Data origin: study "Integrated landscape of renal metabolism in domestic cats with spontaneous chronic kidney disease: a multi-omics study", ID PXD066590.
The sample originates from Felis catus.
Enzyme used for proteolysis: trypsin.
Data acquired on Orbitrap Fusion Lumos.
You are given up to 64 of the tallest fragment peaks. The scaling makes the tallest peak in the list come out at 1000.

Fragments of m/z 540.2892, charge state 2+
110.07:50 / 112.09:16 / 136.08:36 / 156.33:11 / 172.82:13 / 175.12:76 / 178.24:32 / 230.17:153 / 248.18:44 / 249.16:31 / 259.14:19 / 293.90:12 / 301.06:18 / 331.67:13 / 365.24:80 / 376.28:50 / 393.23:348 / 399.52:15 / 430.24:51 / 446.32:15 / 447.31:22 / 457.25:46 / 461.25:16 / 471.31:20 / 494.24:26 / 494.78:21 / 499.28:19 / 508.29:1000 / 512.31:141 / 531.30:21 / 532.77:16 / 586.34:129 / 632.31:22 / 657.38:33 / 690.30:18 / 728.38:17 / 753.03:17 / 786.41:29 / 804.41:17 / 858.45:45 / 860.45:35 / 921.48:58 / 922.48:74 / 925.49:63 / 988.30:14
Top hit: (tmt)-AAVDAM(ox)TR
Probability correct: 90%
Calculated mass: 1078.5644 Da; Error: -0.5 ppm; Bonds covered: 5 of 7; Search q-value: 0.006; Species: Felis catus
What each peak is: precursor-CH4SO 2+ at 508.29 | cleaved tag at 230.17 | b4 at 586.34 | y1 at 175.12 | y4-CH4SO at 430.24 | b5 at 657.38 | b6-H2O at 786.41 | y4 at 494.24 | b3 at 471.31 | y2-NH3 at 259.14 | b6 at 804.41 | imm. R-NH3 at 112.09